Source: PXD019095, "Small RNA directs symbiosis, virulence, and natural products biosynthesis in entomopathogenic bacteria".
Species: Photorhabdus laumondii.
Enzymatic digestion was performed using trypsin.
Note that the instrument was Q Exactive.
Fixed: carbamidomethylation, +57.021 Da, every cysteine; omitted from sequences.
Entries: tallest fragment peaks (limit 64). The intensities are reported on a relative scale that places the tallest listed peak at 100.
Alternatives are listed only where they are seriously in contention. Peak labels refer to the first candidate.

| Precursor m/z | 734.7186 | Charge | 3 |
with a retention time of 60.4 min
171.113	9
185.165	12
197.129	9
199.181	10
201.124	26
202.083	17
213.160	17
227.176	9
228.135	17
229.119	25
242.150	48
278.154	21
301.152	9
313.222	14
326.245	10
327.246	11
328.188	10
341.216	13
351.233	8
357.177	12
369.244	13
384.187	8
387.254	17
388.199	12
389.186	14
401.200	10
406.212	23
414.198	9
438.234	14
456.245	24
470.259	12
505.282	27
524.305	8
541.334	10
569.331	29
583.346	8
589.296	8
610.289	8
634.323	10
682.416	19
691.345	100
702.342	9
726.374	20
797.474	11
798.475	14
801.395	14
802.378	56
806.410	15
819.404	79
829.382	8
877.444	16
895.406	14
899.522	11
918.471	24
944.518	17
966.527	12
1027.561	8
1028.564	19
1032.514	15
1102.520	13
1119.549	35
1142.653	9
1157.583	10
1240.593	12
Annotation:
278.154	y2
406.212	y3
505.282	y4
634.323	y5
691.345	y6
819.404	y7
918.471	y8
1032.514	y9
1119.549	y10
242.150	b3
341.216	b4
456.245	b5
569.331	b6
682.416	b7
388.199	y3-H2O
389.186	y3-NH3
801.395	y7-H2O
802.378	y7-NH3
401.200	y7-H2O++
1102.520	y10-NH3
438.234	b5-H2O
966.527	b11-H2O
313.222	a4
541.334	a6
171.113	internal GL
185.165	internal LV-CO
199.181	internal IL-CO
201.124	internal DI-CO
202.083	internal SN
213.160	internal LV
227.176	internal IL
228.135	internal VQ
229.119	internal DI
301.152	internal VSN
328.188	internal LVD
357.177	internal EVQ
414.198	internal VQGE
Assignment: AGLVDILGTSGVSNVQGEVQMK
Certainty: 99%
Other contenders: none close
Modified residues: none
Error: -1.0 ppm
Share of listed intensity explained: 72%
Cleavages seen: 14 of 21
Protein match: Fructose-1,6-bisphosphatase class 1 (fbp, Q7MYW6)
Location: 43-64
Taxon: Photorhabdus laumondii